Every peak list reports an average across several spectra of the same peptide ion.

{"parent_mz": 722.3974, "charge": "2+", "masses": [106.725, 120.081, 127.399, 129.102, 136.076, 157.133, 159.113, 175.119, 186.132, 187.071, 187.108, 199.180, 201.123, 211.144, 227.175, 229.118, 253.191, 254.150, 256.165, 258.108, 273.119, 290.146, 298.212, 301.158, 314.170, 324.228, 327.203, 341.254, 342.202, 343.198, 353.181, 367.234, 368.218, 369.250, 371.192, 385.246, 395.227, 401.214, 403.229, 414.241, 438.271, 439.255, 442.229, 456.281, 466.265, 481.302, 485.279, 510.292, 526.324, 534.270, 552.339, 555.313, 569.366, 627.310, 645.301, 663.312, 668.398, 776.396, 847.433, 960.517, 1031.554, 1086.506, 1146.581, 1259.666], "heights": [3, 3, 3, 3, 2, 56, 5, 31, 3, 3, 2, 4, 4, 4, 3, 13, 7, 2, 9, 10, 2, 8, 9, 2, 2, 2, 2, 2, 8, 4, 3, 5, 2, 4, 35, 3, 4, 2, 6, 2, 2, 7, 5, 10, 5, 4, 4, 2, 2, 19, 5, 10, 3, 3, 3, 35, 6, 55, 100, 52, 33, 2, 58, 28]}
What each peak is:
175.119 → y1+
290.146 → y2+
403.229 → y3+
534.270 → y4+
663.312 → y5+
776.396 → y6+
847.433 → y7+
960.517 → y8+
1031.554 → y9+
1146.581 → y10+
1259.666 → y11+
298.212 → b3+
668.398 → b7+
273.119 → y2-NH3+
645.301 → y5-H2O+
395.227 → b4-H2O+
466.265 → b5-H2O+
157.133 → a2+
187.071 → int. DA
199.180 → int. LL-CO
201.123 → int. LD-CO
227.175 → int. LL
229.118 → int. LD
256.165 → int. ALA
314.170 → int. AIE
342.202 → int. LLD
369.250 → int. ALAI
371.192 → int. DALA
Peptide: ALLDALAIEMLDR
Chance of being right: 99%
Not ruled out: none close
Modifications: none
Order taken from the database: A1-L2

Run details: The sample originates from Escherichia coli. The fragments were produced by HCD.